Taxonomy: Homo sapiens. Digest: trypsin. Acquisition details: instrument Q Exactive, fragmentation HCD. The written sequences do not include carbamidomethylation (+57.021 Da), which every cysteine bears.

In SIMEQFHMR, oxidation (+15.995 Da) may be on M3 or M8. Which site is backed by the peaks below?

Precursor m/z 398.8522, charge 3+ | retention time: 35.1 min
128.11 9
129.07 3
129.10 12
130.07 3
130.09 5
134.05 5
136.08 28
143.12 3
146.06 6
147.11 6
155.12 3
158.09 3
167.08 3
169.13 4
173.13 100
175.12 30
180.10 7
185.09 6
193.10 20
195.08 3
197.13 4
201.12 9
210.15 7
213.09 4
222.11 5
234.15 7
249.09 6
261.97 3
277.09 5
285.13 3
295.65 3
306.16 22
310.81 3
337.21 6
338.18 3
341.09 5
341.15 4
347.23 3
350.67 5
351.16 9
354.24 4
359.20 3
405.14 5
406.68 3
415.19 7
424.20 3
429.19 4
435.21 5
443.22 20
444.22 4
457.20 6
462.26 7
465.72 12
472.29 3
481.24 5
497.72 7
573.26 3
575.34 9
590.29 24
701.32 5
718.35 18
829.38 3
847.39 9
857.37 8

The modification sits at M3, so the peptide is SIM[+15.9949]EQFHMR. ion(s): y2 at 306.16, y3 at 443.22 and y4 at 590.29 | fits: M3 | does not fit: M8.

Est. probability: 0.99
Fragment ions:
a2	173.13
y1	175.12
y4	590.29
y2	306.16
y3	443.22
y5	718.35
y7-CH4SO^2+	465.72
b2	201.12
y6	847.39
y5-NH3^2+	351.16
y6-H2O^2+	415.19
y7^2+	497.72
int M[+15.9949]E-CO	249.09
int M[+15.9949]E	277.09
y5-NH3	701.32
y3^2+	222.11
int M[+15.9949]EQ	405.14
y4^2+	295.65
y1-NH3	158.09
int FH	285.13
y6-H2O	829.38
y6^2+	424.20
y4-NH3	573.26